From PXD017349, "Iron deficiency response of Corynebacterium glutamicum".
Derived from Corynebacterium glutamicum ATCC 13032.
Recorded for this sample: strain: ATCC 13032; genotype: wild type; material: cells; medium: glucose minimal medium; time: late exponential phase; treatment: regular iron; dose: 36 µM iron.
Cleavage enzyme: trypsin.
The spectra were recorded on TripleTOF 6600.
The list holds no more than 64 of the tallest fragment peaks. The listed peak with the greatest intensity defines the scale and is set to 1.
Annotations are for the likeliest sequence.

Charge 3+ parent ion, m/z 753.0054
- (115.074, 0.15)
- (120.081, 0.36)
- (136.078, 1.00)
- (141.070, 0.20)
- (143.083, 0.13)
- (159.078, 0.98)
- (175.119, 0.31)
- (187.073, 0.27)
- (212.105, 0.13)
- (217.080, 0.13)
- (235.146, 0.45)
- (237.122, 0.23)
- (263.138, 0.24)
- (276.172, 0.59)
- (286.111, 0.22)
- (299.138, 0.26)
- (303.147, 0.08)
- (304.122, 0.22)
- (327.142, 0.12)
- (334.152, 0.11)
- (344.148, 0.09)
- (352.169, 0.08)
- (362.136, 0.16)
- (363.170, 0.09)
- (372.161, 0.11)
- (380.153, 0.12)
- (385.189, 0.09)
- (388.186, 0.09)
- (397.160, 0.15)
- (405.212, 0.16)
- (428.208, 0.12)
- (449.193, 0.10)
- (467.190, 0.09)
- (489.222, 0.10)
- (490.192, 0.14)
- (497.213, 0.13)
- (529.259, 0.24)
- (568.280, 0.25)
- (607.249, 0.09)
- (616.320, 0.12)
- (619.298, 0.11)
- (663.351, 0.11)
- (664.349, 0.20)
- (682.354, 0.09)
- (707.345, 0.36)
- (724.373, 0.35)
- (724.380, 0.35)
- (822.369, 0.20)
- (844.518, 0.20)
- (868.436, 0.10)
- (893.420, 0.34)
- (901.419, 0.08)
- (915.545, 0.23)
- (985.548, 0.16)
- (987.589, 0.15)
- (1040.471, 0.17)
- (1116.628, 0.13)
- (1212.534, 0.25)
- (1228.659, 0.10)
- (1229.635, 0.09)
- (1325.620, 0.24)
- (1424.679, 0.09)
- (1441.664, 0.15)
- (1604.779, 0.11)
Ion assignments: 120.08 is immonium F | 136.08 is immonium Y | 159.08 is a2+ | 175.12 is y1+ | 187.07 is b2+ | 235.15 is internal-YV-CO | 263.14 is internal-YV | 276.17 is y2+ | 388.19 is y3-NH3+ | 405.21 is y3+ | 529.26 is y8++ | 707.35 is y5-NH3+ | 724.37 is y5+ | 822.37 is y6-NH3+ | 893.42 is y7-NH3+ | 1040.47 is y8-NH3+ | 1212.53 is y10-NH3+ | 1325.62 is y11-NH3+ | 1424.68 is y12-NH3+ | 1604.78 is y13+
Peptide call: DASDTYYVLGDFADYRETR
Probability correct: 90%
PTMs: none
Chemical formula: C99H141N25O36
Bond coverage: 7 of 18
Protein match: Alpha-1,4 glucan phosphorylase (Cgl1308, Q8NQW4)
Neutral mass: 2255.994 Da
Order not fixed by the main ion series: D1-A2, S3-Y6, Y7-D11, F12-D14, Y15-R16